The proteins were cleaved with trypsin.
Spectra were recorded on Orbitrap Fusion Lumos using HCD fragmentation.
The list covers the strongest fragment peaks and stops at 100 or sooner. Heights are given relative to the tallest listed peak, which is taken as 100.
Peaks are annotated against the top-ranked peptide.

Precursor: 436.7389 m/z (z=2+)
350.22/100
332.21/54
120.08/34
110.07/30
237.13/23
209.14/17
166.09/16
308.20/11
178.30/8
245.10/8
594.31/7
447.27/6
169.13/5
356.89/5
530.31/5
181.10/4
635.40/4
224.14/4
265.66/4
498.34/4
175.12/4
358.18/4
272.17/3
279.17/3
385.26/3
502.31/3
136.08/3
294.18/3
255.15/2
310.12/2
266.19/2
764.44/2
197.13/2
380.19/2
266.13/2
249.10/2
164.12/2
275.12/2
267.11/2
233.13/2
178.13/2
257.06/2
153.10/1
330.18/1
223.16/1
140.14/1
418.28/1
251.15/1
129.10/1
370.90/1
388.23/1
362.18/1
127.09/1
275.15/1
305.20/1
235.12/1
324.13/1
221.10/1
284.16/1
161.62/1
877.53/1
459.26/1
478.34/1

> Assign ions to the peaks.
166.09 y1 +F | 279.17 y2 +L | 237.13 b2 +HV | 350.22 b3 +L | 447.27 b4 +P | 224.14 b4^2+ | 594.31 b5 +M(ox) | 459.26 y4-CH4SO | 332.21 b3-H2O | 530.31 b5-CH4SO | 209.14 a2 | 245.10 int PM(ox) | 358.18 int LPM(ox) | 110.07 immonium H | 120.08 immonium F

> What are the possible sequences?
HVLPM(ox)LF
Estimated confidence: very likely, 95%
Not ruled out: none in contention